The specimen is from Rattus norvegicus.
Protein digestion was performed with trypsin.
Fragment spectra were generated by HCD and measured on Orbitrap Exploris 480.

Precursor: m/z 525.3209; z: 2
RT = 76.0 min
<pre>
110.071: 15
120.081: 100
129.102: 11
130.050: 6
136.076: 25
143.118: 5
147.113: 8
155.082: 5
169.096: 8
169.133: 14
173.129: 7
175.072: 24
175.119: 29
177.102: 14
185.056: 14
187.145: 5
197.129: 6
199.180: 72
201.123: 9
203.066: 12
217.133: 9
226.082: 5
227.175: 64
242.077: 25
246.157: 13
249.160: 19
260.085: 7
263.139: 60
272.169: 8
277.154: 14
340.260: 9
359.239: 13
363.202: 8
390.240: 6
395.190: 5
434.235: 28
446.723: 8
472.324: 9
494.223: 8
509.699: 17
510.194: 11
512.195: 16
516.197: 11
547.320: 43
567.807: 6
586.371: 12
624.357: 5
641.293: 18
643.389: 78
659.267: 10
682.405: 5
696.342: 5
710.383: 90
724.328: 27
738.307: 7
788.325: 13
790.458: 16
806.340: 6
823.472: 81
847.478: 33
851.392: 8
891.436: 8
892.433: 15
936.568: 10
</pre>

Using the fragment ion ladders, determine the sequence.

At charge 2+, a precursor m/z of 525.3209 gives a neutral mass of 1048.627 Da.

y series from the C-terminal end, starting value H2O + H+ (19.018):
y1 175.119: +156.101 = R
y3 363.202: +188.083 = a mass that would fit S + T
y4 434.235: +71.033 = A
y5 547.320: +113.085 = L/I
y6 710.383: +163.063 = Y
y7 823.472: +113.089 = L/I
Remaining mass between the last y ion and MH+: 226.16 = perhaps L/I + L/I

The b series is read from the N-terminus and starts from a proton (1.007):
b2 227.175: +226.168 = perhaps L/I + L/I
b3 340.260: +113.085 = L/I

Putting the steps together: [gap 226.168]LYLA[gap 188.083]R. This is not a full sequence. I and L are not distinguished.

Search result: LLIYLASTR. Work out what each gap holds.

Gap 226.168 -> LL (226.168)
Gap 188.083 -> ST (188.080)
The whole peptide comes to 1048.628 Da, against 1048.627 measured.

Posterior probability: 99%
Ions assigned:
mz,ion
175.12,y1
363.20,y3
434.24,y4
547.32,y5
710.38,y6
823.47,y7
227.18,b2
340.26,b3
199.18,a2
390.24,internal LIY
136.08,imm. Y